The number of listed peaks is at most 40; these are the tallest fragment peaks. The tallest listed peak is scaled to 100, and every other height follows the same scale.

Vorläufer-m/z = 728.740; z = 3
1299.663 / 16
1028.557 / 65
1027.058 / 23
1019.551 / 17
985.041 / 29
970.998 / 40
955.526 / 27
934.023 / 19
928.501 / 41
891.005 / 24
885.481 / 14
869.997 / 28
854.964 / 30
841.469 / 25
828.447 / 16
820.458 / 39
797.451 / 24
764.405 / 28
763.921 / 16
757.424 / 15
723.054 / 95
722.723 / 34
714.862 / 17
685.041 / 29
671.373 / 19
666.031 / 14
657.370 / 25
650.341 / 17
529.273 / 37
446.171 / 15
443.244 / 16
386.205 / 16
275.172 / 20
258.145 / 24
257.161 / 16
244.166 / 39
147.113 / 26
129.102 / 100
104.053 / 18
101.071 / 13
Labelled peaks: y1 147.113, y2 275.172, y6 671.373, y14^2 797.451, y15^2 854.964, y16^2 928.501, y17^2 985.041, y18^2 1028.557, b13^2 757.424, b15^2 841.469, b16^2 891.005, b17^2 955.526, b18^2 1019.551, y1-18 129.102, y2-18 257.161, y2-17 258.145, y3-18 386.205, immonium Q 101.071
Matches:
#1 KSLFDIQSPVRIEPAVEQK: 99%
Modified residues: none; Formula: C98H162N26O30; Monoisotopic mass: 2183.1950 Da; Matched intensity: 47%; Bond coverage: 10 of 18; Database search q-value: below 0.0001; Source protein: Ancillary SecYEG translocon subunit/Cell division coordinator CpoB TPR domain-containing protein (Amuc_1056, B2UQZ7); Residues: 227-245; Organism: Akkermansia muciniphila; Neutral mass: 2183.198 Da; Residues the ladder does not order: I6-E13, P14-A15
Probable co-eluting peptide: MGEQVLKRLEDEVKGGGNPK [z=3] - y2 244.166, b4 446.171, y6 529.273, y7 657.370, y9 885.481

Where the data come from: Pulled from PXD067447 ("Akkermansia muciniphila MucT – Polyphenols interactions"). The sample under study is from Akkermansia muciniphila ATCC BAA-835. Sample conditions: strain: MucT (ATCC BAA-835); material: cells; medium: basal medium; treatment: vehicle control; time: 12 h. Peptides were produced with trypsin as the protease. Instrument: Orbitrap Exploris 480; fragmentation: HCD.